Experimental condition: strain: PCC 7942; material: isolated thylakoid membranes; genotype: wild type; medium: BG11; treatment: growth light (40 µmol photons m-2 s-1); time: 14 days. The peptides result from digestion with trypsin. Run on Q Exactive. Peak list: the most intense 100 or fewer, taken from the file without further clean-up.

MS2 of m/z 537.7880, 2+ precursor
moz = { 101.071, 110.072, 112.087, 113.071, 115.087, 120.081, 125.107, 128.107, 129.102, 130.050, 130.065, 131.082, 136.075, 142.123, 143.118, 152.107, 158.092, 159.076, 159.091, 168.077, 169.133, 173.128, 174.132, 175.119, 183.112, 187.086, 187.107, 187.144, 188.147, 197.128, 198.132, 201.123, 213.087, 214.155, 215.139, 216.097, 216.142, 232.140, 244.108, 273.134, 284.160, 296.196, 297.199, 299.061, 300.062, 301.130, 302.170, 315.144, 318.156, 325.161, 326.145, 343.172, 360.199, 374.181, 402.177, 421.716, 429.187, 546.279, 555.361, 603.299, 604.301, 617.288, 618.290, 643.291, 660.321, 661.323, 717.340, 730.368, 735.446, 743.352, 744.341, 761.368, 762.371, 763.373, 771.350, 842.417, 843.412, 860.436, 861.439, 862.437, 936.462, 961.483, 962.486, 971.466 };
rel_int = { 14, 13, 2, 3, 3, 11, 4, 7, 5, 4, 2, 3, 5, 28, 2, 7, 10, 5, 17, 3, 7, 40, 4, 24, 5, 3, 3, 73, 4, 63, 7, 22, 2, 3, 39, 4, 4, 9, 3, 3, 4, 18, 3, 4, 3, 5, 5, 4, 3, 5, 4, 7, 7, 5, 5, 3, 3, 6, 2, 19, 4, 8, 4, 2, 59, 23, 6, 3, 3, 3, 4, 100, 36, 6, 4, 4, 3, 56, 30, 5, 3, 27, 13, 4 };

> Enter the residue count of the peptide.
Number of residues: 10.

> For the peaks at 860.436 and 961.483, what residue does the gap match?
With a residue mass of 101.048, threonine (T) matches the gap of 101.047.

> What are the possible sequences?
  ITVTGGWQGR, 0.99

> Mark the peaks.
  101.071 immonium Q
  112.087 immonium R-NH3
  131.082 int(TG-CO)
  158.092 y1-NH3
  159.076 int(TG)
  159.091 immonium W
  173.128 int(TV-CO)
  174.132 int(TV-CO) M+1
  175.119 y1
  183.112 int(TV-H2O)
  187.144 a2
  188.147 a2 M+1
  197.128 b2-H2O
  198.132 b2-H2O M+1
  201.123 int(TV)
  215.139 b2
  216.097 int(TGG)
  216.142 b2 M+1
  232.140 y2
  244.108 int(GW)
  284.160 int(TVT-H2O)
  296.196 b3-H2O
  297.199 b3-H2O M+1
  301.130 int(GGW)
  302.170 int(TVT)
  315.144 int(WQ)
  343.172 y3-NH3
  360.199 y3
  402.177 int(TGGW)
  421.716 y8-H2O++
  429.187 int(GGWQ)
  546.279 y4
  603.299 y5
  604.301 y5 M+1
  643.291 y6-NH3
  660.321 y6
  661.323 y6 M+1
  743.352 y7-H2O
  744.341 y7-NH3
  761.368 y7
  762.371 y7 M+1
  763.373 y7 M+2
  860.436 y8
  861.439 y8 M+1
  862.437 y8 M+2
  961.483 y9
  962.486 y9 M+1